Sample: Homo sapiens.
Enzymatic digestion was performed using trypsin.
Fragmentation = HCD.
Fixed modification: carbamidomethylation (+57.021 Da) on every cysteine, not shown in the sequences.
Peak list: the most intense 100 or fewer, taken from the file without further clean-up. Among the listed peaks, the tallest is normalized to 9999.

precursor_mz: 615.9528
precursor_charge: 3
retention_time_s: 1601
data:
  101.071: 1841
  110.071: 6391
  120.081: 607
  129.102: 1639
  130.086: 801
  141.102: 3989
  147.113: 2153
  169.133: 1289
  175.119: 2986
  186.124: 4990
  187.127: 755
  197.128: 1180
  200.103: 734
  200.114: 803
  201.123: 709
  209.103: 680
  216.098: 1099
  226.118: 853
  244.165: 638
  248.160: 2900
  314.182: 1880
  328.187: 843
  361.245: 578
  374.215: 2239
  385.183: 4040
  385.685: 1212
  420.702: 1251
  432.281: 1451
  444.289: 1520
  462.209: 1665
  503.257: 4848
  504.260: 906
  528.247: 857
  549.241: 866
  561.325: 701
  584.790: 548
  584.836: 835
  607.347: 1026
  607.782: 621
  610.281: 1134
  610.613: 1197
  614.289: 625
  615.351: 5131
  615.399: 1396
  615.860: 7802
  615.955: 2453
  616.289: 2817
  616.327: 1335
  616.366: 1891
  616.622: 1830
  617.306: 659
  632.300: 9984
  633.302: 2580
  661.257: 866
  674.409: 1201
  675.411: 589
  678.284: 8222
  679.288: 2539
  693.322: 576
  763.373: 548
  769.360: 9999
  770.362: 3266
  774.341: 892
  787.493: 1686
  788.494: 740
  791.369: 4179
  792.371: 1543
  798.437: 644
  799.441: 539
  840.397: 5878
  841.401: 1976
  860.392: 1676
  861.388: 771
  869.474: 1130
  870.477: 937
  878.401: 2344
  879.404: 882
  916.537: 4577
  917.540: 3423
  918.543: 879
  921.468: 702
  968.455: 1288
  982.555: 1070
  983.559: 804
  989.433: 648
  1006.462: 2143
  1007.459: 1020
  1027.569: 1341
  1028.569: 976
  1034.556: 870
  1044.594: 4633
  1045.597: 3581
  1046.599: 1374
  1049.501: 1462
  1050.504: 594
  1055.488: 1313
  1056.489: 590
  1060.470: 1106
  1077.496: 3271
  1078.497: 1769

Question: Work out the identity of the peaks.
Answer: y6 = 769.360, y5 = 632.300, b5 = 678.284, Imm-H = 110.071, y7 = 840.397, y4 = 503.257, b6 = 791.369, y6++ = 385.183, b9 = 1077.496, y6 13C = 770.362, y1 = 175.119, prec+++ 13C = 616.289, y5 13C = 633.302, b5 13C = 679.288, prec+++ = 615.955, b7 = 878.401, y3 = 374.215, b8 = 1006.462, y7 13C = 841.401, Imm-Q = 101.071, prec+++ 13C2 = 616.622, b9 13C = 1078.497, b7-H2O = 860.392, b3 = 462.209, b6 13C = 792.371, a9 = 1049.501, y9 = 1055.488, y8 = 968.455, y7++ = 420.702, y6++ 13C = 385.685, prec-NH3+++ 13C = 610.613, prec-NH3+++ = 610.281, b9-NH3 = 1060.470, internal SQ = 216.098, b8 13C = 1007.459, y4 13C = 504.260, b6-NH3 = 774.341, b7 13C = 879.404, b4 = 549.241, b5-NH3 = 661.257, y9++ = 528.247, b1 = 200.114, b7-H2O 13C = 861.388, internal QA = 200.103, internal LS = 201.123, internal AH = 209.103, b8-NH3 = 989.433, y5-H2O = 614.289, b10++ = 607.782, Imm-F = 120.081, a9 13C = 1050.504, y9 13C = 1056.489, a6 = 763.373, y10++ = 584.790

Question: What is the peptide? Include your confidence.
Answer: (carb)-RFDSELSQAHEEAQR
Confidence in the match: almost certain, 99%

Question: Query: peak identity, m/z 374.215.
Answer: That peak, m/z 374.215, is y3: the last 3 residues (AQR), charge 1+.

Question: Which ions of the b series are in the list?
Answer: b1, b3, b4, b5, b6, b7, b8, b9 and b10.

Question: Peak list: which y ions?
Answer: y1, y3, y4, y5, y6, y7, y8, y9 and y10.